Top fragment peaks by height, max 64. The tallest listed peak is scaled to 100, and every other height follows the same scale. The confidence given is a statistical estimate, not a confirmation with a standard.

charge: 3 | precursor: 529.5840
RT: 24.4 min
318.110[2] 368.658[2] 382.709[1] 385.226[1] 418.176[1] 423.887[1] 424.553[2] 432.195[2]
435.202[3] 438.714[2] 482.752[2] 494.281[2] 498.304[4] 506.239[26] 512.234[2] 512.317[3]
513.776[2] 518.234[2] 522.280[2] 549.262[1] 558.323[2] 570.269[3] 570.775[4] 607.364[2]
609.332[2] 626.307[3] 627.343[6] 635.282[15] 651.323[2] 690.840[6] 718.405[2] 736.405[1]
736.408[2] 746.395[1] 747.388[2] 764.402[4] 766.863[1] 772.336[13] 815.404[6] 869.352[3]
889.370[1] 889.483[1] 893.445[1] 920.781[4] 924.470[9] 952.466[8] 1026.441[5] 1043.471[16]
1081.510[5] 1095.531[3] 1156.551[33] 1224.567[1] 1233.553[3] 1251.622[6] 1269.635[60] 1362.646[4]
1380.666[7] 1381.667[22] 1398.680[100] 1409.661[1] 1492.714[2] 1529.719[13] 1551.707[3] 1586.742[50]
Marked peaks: 435.202 y3 +MER, 506.239 y4 +A, 635.282 y5 +E, 772.336 y6 +H, 1043.471 y8 +RD, 1156.551 y9 +I, 1269.635 y10 +I, 423.887 y10 3+, 1398.680 y11 +E, 1529.719 y12 +M, 318.110 b3 +GME, 815.404 b7, 952.466 b8 +H, 1081.510 b9 +E, 418.176 y3-NH3, 869.352 y7-H2O, 1026.441 y8-NH3, 570.269 y9-NH3 2+, 1251.622 y10-H2O, 1380.666 y11-H2O, 1381.667 y11-NH3, 690.840 y11-H2O 2+, 924.470 a8, 1586.742 prec, 498.304 int IIRD, 512.317 int EIIR, 522.280 int IRDH, 570.775 y9-NH3 2+ M+1
Assignment: GMEIIRDHEAMER
Assignment confidence: 99%
PTMs: none
Calculated monoisotopic mass: 1585.7341 Da
Precursor mass error: -2.5 ppm
Explained intensity: 85%
Bonds covered: 9 of 12
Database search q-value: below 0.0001
From protein: Carbamoyl phosphate synthase large chain (carB, Q9A4D6)
Position in protein: 736-748
Protein's organism: Caulobacter vibrioides
Observed mass: 1585.730 Da

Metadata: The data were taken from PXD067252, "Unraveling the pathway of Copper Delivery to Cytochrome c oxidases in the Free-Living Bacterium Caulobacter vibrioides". The sample material stems from Caulobacter vibrioides NA1000. The sample: strain: NA1000; material: whole cells. Digested with trypsin. Acquired on timsTOF Pro.